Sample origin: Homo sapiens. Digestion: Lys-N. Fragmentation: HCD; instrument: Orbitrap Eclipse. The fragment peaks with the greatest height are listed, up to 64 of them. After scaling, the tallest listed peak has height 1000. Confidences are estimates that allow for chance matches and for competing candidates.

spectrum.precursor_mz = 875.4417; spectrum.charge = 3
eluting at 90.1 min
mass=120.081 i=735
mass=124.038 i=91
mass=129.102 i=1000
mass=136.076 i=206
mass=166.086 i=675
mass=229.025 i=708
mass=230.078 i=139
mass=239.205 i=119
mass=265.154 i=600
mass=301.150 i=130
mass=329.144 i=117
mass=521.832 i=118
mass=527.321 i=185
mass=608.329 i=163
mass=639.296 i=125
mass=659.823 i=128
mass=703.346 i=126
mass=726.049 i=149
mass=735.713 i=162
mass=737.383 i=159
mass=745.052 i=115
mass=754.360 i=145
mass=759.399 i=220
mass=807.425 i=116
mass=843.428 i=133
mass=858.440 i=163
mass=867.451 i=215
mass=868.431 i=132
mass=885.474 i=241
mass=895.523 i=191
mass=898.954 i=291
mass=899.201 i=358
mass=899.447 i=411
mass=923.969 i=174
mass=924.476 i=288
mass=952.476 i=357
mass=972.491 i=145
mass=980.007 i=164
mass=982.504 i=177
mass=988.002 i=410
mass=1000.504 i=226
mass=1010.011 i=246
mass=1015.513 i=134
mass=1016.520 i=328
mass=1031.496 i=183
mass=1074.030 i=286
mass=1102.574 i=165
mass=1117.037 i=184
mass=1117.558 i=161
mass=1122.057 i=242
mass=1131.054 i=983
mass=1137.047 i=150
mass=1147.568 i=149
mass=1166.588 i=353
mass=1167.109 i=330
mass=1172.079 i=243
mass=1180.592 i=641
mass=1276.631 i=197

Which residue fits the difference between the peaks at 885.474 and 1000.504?
Between the peaks lies a gap of 115.030, matching aspartate (D), for which the residue mass is 115.027.

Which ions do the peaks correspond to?
b22^2 = 1131.05 | Imm-F = 120.08 | y1 = 166.09 | b23^2 = 1180.59 | y2 = 265.15 | b18^2 = 988.00 | b17^2 = 952.48 | b19^2 = 1016.52 | b16^2 isotope = 924.48 | b20^2 = 1074.03 | b23-NH3^2 = 1172.08 | b22-H2O^2 = 1122.06 | b8 = 885.47 | b9 = 1000.50 | b13^2 = 759.40 | b8-H2O = 867.45 | b11 = 1276.63 | b5 = 527.32 | b9-H2O = 982.50 | b16^2 = 923.97 | b15-H2O^2 = 858.44 | b10 = 1147.57 | internal GN(+0.98)G = 230.08 | b8-NH3 = 868.43 | internal N(+0.98)GGV = 329.14

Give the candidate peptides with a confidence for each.
KVGELKDDDFEKISELGAGN(+0.98)GGVVF
Match probability: 98%
Lower-ranked matches: none

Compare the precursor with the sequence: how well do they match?
The theoretical value, m/z 875.4412, yields a relative error of +0.6 ppm.

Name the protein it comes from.
Dual specificity mitogen-activated protein kinase kinase 1 (MAP2K1, Q02750), residues 59 to 83.

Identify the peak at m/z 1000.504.
For m/z 1000.504, the assignment is b9: the first 9 residues (KVGELKDDD), charge 1+.

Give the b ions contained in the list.
b5, b8, b9, b10, b11, b13, b16, b17, b18, b19, b20, b22 and b23.